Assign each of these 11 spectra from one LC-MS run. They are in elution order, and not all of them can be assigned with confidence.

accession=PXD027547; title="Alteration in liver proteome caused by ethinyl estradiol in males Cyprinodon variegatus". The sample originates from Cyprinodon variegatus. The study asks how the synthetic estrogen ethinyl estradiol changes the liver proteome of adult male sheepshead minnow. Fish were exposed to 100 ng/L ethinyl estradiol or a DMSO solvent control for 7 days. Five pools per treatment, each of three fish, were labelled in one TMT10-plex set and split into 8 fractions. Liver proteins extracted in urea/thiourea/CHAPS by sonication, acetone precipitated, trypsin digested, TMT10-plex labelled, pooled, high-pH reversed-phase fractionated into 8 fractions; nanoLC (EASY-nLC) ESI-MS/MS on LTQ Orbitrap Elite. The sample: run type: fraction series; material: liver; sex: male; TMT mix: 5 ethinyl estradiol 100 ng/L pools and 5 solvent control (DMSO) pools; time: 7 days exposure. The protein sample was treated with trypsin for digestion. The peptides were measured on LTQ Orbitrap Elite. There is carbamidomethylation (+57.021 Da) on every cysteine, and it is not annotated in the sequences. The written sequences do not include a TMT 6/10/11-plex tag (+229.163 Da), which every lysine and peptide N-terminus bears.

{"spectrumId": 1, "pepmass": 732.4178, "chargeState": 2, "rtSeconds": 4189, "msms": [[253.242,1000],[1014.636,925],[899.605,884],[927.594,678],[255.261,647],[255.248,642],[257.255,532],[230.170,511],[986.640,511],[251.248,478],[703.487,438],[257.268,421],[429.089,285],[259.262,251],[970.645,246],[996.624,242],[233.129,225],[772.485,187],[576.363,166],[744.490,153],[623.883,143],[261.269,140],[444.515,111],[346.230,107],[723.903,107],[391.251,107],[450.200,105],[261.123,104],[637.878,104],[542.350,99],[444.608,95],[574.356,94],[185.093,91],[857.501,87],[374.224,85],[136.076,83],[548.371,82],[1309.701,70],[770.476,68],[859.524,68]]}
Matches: {"GSKPVSPYGN": 0.50}
Measured neutral mass: 1462.821 Da
Fragment assignments: 136.076 -> imm Y, 230.170 -> tag ion, 346.230 -> a2+, 374.224 -> b2+, 450.200 -> y4+, 542.350 -> internal SKP, 637.878 -> b8++, 703.487 -> a3+, 723.903 -> p-NH3++, 899.605 -> a5+, 927.594 -> b5+, 986.640 -> a6+, 996.624 -> b6-H2O+, 1014.636 -> b6+

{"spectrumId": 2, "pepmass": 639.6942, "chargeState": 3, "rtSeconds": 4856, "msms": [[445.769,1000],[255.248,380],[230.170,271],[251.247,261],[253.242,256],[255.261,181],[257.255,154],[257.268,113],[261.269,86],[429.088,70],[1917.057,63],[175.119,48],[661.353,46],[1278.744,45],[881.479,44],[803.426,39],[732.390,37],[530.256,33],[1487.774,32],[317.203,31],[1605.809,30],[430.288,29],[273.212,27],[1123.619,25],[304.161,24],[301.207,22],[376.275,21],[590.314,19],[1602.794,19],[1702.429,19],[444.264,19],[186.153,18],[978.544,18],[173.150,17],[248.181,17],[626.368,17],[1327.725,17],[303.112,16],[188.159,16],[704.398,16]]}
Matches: {"SICAAALNKPEER": 0.90}
Error: +2.7 ppm; Cleavages seen: 10 of 12; Measured neutral mass: 1916.061 Da; Residues the ladder does not order: L7-N8, P10-E11
Fragment assignments: 175.119 -> y1+, 230.170 -> tag ion, 304.161 -> y2+, 317.203 -> b1+, 430.288 -> b2+, 444.264 -> y5++, 530.256 -> y4+, 590.314 -> b3+, 661.353 -> b4+, 704.398 -> a5+, 732.390 -> b5+, 803.426 -> b6+, 1487.774 -> y11+, 1917.057 -> p+

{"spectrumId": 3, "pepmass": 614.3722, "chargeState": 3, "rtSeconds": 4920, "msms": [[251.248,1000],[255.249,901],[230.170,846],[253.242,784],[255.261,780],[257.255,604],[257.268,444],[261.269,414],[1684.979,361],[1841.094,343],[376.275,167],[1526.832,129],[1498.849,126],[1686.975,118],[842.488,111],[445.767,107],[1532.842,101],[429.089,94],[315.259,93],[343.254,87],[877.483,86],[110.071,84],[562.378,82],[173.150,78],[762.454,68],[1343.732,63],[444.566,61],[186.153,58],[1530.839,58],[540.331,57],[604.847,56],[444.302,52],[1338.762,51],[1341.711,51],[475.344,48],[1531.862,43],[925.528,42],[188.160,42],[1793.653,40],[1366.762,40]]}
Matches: {"ITYKDEASVK": 0.90}
Error: +1.8 ppm; Cleavages seen: 8 of 9; Measured neutral mass: 1840.095 Da; Residues the ladder does not order: Y3-K4
Fragment assignments: 230.170 -> tag ion, 315.259 -> a1+, 343.254 -> b1+, 376.275 -> y1+, 444.302 -> b2+, 475.344 -> y2+, 540.331 -> b5++, 562.378 -> y3+, 604.847 -> b6++, 762.454 -> y5+, 877.483 -> y6+, 1338.762 -> a8+, 1366.762 -> b8+, 1498.849 -> y9+, 1841.094 -> p+

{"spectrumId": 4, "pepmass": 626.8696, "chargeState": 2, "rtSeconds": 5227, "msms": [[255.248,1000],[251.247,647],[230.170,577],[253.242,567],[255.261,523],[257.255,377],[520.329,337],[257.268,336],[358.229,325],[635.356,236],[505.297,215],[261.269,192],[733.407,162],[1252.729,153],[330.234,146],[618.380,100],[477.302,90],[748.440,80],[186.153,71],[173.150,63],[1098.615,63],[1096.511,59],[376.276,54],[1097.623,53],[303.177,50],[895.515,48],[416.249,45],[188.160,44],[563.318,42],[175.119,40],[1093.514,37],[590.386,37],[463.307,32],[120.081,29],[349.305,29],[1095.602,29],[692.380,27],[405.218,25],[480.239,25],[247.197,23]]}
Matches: {"QFIN[+0.9840]GSK": 0.99}
Error: +1.4 ppm; Cleavages seen: 6 of 6; Measured neutral mass: 1251.725 Da; Residues the ladder does not order: none
Fragment assignments: 120.081 -> imm F, 230.170 -> tag ion, 330.234 -> a1+, 358.229 -> b1+, 376.276 -> y1+, 463.307 -> y2+, 477.302 -> a2+, 505.297 -> b2+, 520.329 -> y3+, 590.386 -> a3+, 618.380 -> b3+, 635.356 -> y4+, 733.407 -> b4+, 748.440 -> y5+, 895.515 -> y6+, 1252.729 -> p+

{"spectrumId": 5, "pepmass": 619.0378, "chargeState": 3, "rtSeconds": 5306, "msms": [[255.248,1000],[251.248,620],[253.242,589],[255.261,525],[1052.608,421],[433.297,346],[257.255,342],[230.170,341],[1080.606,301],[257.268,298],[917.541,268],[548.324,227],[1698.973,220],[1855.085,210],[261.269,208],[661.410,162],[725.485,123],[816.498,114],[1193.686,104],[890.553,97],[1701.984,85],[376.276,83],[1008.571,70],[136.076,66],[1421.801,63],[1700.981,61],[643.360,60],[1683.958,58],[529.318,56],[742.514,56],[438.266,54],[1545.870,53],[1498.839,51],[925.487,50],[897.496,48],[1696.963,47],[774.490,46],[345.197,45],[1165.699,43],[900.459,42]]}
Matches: {"DKNTYILN[+0.9840]GK isolated at M+1": 0.90}
Cleavages seen: 8 of 9; Measured neutral mass: 1854.092 Da (M+1 peak); Residues the ladder does not order: K2-N3
Fragment assignments: 136.076 -> imm Y, 230.170 -> tag ion, 345.197 -> b1+, 376.276 -> y1+, 433.297 -> y2+, 548.324 -> y3+, 661.410 -> y4+, 774.490 -> y5+, 816.498 -> b3+, 917.541 -> b4+, 1052.608 -> a5+, 1080.606 -> b5+, 1165.699 -> a6+, 1193.686 -> b6+, 1421.801 -> b8+

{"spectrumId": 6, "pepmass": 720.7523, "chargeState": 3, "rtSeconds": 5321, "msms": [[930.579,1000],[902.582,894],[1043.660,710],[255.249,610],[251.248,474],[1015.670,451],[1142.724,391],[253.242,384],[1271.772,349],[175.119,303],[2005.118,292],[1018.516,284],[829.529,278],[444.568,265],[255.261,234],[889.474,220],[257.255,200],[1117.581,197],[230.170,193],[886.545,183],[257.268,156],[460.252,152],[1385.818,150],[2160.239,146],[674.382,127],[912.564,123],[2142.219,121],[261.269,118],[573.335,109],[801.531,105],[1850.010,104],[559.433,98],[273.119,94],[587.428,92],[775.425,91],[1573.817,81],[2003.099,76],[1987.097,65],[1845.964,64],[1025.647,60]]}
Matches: {"KAGGGTIVENTTLGIDR": 0.75}
Measured neutral mass: 2159.235 Da
Fragment assignments: 175.119 -> y1+, 230.170 -> tag ion, 273.119 -> y2-NH3+, 460.252 -> y4+, 559.433 -> a1+, 573.335 -> y5+, 587.428 -> b1+, 674.382 -> y6+, 775.425 -> y7+, 801.531 -> a5+, 829.529 -> b5+, 889.474 -> y8+, 902.582 -> a6+, 912.564 -> b6-H2O+, 930.579 -> b6+, 1015.670 -> a7+, 1018.516 -> y9+, 1025.647 -> b7-H2O+, 1043.660 -> b7+, 1117.581 -> y10+, 1142.724 -> b8+, 1271.772 -> b9+, 1385.818 -> b10+, 1573.817 -> y16+, 2160.239 -> p+

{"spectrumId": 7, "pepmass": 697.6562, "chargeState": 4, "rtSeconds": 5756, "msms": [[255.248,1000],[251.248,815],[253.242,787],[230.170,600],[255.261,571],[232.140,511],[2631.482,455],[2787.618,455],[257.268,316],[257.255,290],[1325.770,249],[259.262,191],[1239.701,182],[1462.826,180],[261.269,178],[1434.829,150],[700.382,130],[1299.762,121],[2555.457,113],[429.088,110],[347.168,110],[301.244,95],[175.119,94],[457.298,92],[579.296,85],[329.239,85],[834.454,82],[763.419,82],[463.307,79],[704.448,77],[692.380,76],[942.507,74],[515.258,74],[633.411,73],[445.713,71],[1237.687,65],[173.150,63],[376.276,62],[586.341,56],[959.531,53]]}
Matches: {"VQENLEKYPVTGVKPAN[+0.9840]GR": 0.99}
Error: +2.1 ppm; Cleavages seen: 11 of 18; Measured neutral mass: 2786.596 Da; Residues the ladder does not order: L5-E6, P9-K14, P15-A16
Fragment assignments: 175.119 -> y1+, 230.170 -> tag ion, 232.140 -> y2+, 301.244 -> a1+, 329.239 -> b1+, 347.168 -> y3+, 457.298 -> b2+, 515.258 -> y5+, 586.341 -> b3+, 700.382 -> b4+, 942.507 -> b6+, 1299.762 -> b7+, 1325.770 -> y11+, 1434.829 -> a8+, 1462.826 -> b8+

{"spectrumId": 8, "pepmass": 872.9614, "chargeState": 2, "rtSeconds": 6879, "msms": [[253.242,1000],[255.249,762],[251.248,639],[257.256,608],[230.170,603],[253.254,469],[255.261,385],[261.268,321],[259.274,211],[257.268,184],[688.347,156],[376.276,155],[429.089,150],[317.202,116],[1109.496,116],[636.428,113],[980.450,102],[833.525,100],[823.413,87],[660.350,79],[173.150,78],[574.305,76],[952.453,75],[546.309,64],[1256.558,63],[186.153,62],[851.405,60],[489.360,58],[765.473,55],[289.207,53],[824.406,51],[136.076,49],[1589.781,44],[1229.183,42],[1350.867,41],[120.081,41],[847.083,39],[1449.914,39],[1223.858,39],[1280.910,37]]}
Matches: {"SQENYEEFLK": 0.99}
Error: -0.2 ppm; Cleavages seen: 8 of 9; Measured neutral mass: 1743.908 Da; Residues the ladder does not order: Q2-E3
Fragment assignments: 120.081 -> imm F, 136.076 -> imm Y, 230.170 -> tag ion, 289.207 -> a1+, 317.202 -> b1+, 376.276 -> y1+, 489.360 -> y2+, 546.309 -> a3+, 574.305 -> b3+, 636.428 -> y3+, 660.350 -> a4+, 688.347 -> b4+, 765.473 -> y4+, 823.413 -> a5+, 851.405 -> b5+, 952.453 -> a6+, 980.450 -> b6+, 1109.496 -> b7+, 1256.558 -> b8+

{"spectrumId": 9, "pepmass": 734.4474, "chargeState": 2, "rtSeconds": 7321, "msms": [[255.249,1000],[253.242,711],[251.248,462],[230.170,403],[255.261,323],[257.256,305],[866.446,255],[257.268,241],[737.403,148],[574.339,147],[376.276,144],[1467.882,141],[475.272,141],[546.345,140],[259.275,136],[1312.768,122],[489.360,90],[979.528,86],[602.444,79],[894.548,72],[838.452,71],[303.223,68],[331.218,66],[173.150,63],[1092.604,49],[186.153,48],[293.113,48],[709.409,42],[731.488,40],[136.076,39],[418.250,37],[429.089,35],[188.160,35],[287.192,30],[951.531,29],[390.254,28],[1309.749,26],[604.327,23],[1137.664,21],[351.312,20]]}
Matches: {"TSGVYQ[+0.9840]LLK": 0.99}
Error: +3.6 ppm; Cleavages seen: 8 of 8; Measured neutral mass: 1466.880 Da; Residues the ladder does not order: none
Fragment assignments: 136.076 -> imm Y, 230.170 -> tag ion, 303.223 -> a1+, 331.218 -> b1+, 376.276 -> y1+, 390.254 -> a2+, 418.250 -> b2+, 475.272 -> b3+, 489.360 -> y2+, 546.345 -> a4+, 574.339 -> b4+, 602.444 -> y3+, 709.409 -> a5+, 731.488 -> y4+, 737.403 -> b5+, 838.452 -> a6+, 866.446 -> b6+, 894.548 -> y5+, 951.531 -> a7+, 979.528 -> b7+, 1092.604 -> b8+, 1137.664 -> y8+, 1467.882 -> p+

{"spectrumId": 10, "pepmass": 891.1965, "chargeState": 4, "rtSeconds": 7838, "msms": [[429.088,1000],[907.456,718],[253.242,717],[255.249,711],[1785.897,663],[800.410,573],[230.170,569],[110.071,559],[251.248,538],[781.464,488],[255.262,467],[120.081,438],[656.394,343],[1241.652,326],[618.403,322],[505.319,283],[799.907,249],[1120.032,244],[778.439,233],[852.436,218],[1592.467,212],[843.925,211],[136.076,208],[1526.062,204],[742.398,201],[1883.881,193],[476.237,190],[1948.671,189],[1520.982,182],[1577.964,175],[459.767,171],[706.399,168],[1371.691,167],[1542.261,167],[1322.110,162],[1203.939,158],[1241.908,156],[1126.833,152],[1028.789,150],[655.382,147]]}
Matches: {"MDQTRPVPSLEDSQFNYGFNSHYLEK isolated at M+1": 0.90}
Cleavages seen: 9 of 25; Measured neutral mass: 3560.757 Da (M+1 peak); Residues the ladder does not order: M1-D2, Q3-S9, L10-E11, S13-Q14, F15-S21, E25-K26
Fragment assignments: 110.071 -> imm H, 120.081 -> imm F, 136.076 -> imm Y, 230.170 -> tag ion, 459.767 -> y5++, 476.237 -> b2+, 505.319 -> y2+, 618.403 -> y3+, 742.398 -> b11++, 781.464 -> y4+, 799.907 -> b12++, 800.410 -> b12++ M+1, 907.456 -> b14++, 1241.652 -> b9+, 1322.110 -> b21++

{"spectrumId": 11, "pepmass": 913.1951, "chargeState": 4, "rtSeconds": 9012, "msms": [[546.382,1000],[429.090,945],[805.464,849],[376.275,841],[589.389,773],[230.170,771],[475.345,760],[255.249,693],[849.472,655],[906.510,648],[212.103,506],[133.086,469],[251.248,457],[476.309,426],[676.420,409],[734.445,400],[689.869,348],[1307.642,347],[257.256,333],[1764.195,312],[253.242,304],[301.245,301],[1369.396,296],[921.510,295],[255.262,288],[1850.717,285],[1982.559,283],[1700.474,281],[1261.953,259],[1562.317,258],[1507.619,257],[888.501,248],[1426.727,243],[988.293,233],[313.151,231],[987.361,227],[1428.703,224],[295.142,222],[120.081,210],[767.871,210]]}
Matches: {"VFISETCTGTVPNTCPSAASFGTDAN[+0.9840]GMAVK": 0.90}
Error: -0.1 ppm; Cleavages seen: 10 of 30; Measured neutral mass: 3648.751 Da; Residues the ladder does not order: V1-F2, C7-A25, G27-M28
Fragment assignments: 120.081 -> imm F, 212.103 -> internal PN, 230.170 -> tag ion, 295.142 -> internal PNT-H2O, 301.245 -> a1+, 313.151 -> internal PNT, 376.275 -> y1+, 475.345 -> y2+, 476.309 -> b2+, 546.382 -> y3+, 589.389 -> b3+, 676.420 -> b4+, 734.445 -> y5+, 805.464 -> b5+, 849.472 -> y6+, 888.501 -> b6-H2O+, 906.510 -> b6+, 1307.642 -> b10-H2O+